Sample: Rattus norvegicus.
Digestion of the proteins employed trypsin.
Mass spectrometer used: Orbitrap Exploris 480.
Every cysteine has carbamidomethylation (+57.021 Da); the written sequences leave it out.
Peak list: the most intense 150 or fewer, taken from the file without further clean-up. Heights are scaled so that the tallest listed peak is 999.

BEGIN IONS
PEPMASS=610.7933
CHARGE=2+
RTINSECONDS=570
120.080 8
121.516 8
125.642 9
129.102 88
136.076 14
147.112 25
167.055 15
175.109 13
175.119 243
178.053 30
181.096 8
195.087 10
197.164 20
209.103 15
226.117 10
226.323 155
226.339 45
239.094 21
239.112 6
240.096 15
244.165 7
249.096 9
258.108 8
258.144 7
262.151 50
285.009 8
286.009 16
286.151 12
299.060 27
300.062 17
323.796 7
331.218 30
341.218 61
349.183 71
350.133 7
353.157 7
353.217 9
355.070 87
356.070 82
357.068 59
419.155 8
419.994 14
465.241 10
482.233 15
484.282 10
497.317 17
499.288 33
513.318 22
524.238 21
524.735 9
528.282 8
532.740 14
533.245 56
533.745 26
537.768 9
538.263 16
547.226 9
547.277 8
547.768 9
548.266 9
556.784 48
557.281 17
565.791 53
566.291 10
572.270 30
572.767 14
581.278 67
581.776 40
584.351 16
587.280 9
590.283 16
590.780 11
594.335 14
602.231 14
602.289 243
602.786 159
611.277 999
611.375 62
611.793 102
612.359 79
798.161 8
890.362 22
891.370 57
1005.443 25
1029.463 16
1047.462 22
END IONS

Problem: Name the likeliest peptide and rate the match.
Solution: ERLESCDRR (probable, 85%); none of these (unlikely, 15%)

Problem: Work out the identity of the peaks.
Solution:
ion	m/z
y(1)	175.119
b(2)	286.151
y(2)	331.218
b(4)	528.282
y(8)-NH3(2+)	537.768
precursor-NH3(2+)	602.289
precursor-NH3(2+) isotope	602.786
b(7)	890.362

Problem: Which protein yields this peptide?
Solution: Cytochrome b-c1 complex subunit 6, mitochondrial (Uqcrh, Q5M9I5), residues 46 to 54.

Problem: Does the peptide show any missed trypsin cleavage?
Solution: It contains 2, located after R2 and R8.

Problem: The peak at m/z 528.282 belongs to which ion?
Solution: Identity of m/z 528.282: b(4) - the first 4 residues (ERLE), charge 1+.